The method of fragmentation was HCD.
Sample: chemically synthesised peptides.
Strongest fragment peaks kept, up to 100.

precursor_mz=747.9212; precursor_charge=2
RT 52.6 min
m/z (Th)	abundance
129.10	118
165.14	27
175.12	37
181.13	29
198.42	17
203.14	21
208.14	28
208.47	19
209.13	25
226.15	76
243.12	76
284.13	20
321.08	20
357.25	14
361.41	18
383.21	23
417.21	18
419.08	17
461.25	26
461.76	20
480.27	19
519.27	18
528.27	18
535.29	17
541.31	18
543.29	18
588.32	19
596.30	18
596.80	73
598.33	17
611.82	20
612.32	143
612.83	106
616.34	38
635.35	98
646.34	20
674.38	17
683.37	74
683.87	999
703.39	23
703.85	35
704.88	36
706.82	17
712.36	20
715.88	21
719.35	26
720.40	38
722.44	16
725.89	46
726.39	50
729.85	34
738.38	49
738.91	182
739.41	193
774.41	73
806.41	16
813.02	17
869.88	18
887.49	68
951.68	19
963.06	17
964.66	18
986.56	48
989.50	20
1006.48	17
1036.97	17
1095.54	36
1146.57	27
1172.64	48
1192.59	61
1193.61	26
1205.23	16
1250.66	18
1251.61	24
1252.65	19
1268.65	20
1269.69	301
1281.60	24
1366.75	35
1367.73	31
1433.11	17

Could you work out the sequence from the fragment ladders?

At charge 2+, a precursor m/z of 747.9212 gives a neutral mass of 1493.828 Da.

From a start of water plus a proton (19.018), the y ions read from the C-terminal end:
y1 175.12: +156.10 = R
y ion 588.32: +413.20 = a gap that this step does not resolve
y ion 774.41: +186.09 = W
y ion 887.49: +113.08 = L/I
y ion 986.56: +99.07 = V
y ion 1172.64: +186.08 = W
y ion 1269.69: +97.05 = P
y ion 1366.75: +97.06 = P
From: last y ion; to: whole peptide (MH+); difference: 128.09 = K

So far the sequence reads KPPWVLW{413.20}R, with masses in place of the unread parts. Each L may be isoleucine.

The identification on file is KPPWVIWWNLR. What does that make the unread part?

413.20 = WNL (calculated 413.206)
The whole peptide comes to 1493.830 Da, against 1493.828 measured.

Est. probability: 0.99
Fragment ions: [(683.87, "y10++"), (1269.69, "y9+"), (739.41, "parent-NH3++"), (738.91, "parent-H2O++"), (635.35, "y9++"), (226.15, "b2+"), (774.41, "y5+"), (887.49, "y6+"), (1172.64, "y8+"), (986.56, "y7+"), (175.12, "y1+"), (1366.75, "y10+"), (208.14, "b2-H2O+"), (209.13, "b2-NH3+"), (383.21, "int(PWV)"), (1252.65, "y9-NH3+"), (588.32, "y4+")]